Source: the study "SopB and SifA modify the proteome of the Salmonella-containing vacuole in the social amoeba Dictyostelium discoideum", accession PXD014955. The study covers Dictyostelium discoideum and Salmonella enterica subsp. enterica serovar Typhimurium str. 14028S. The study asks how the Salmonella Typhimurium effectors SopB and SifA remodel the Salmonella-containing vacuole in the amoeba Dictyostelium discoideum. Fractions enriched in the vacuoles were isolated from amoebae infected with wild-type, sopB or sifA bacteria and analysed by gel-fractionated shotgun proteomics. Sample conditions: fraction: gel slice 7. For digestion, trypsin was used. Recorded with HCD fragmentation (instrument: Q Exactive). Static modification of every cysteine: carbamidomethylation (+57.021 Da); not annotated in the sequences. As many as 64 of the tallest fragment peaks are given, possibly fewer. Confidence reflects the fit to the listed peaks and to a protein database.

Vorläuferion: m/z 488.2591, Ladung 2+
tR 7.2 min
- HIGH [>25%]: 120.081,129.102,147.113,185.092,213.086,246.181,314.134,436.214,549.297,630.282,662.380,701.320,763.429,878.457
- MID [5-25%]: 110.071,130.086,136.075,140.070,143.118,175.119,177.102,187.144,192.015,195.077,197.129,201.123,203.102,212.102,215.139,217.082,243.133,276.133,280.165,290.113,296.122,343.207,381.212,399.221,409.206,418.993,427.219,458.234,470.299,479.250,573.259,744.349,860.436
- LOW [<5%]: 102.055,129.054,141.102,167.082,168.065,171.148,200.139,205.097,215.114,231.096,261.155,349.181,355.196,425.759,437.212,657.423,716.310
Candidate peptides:
1. PDTIISSSR, probability 99%
Calculated mass: 974.5033 Da | Precursor error: +0.4 ppm | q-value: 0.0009 | From protein: Small ribosomal subunit protein RACK1 (gpbB, P46800) | Cleavage: one end was not made by the enzyme | Residues whose order the peaks leave open: none
Assignments: 549.297 y5 | 213.086 b2 | 763.429 y7 | 436.214 y4 | 878.457 y8 | 314.134 b3 | 185.092 a2 | 662.380 y6 | 296.122 b3-H2O | 175.119 y1 | 187.144 internal-TI-CO | 215.139 internal-TI | 399.221 a4 | 217.082 internal-DT | 479.250 p-H2O 2+ | 409.206 b4-H2O | 195.077 b2-H2O | 427.219 b4 | 197.129 internal-TI-H2O | 201.123 internal-IS | 349.181 y3